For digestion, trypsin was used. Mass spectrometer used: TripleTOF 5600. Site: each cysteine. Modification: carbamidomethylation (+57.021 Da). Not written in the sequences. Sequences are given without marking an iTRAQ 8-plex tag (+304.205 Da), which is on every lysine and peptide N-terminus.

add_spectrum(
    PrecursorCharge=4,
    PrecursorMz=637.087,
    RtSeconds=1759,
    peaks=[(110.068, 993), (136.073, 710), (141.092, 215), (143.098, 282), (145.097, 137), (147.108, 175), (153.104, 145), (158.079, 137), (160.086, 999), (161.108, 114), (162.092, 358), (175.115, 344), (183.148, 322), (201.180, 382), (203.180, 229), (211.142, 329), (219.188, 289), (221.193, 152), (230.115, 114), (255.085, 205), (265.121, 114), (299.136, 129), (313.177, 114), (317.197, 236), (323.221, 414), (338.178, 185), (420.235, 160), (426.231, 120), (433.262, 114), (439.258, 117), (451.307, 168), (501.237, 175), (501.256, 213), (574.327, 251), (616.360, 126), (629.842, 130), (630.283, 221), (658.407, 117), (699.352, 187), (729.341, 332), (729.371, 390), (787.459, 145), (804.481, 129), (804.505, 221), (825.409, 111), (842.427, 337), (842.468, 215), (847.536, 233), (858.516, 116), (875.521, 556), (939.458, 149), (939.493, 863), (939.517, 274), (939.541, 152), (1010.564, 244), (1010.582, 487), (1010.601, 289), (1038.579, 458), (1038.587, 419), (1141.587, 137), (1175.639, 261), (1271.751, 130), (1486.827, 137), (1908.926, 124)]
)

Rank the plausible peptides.
TRLEAYHTQTTPLVEYYR
Assignment confidence: 99%
Could also be: none close

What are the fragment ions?
110.068 = imm. H | 136.073 = imm. Y | 175.115 = y1 | 338.178 = y2 | 426.231 = b8^3 | 501.237 = y3 | 629.842 = b8-18^2 | 630.283 = y4 | 658.407 = b3-17 | 729.371 = y5 | 787.459 = b4-17 | 804.481 = b4 | 825.409 = y6-17 | 842.427 = y6 | 858.516 = b5-17 | 875.521 = b5 | 939.493 = y7 | 1010.582 = a6 | 1038.587 = b6 | 1141.587 = y9 | 1175.639 = b7

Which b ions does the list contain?
b4, b5, b6, b7 and b8.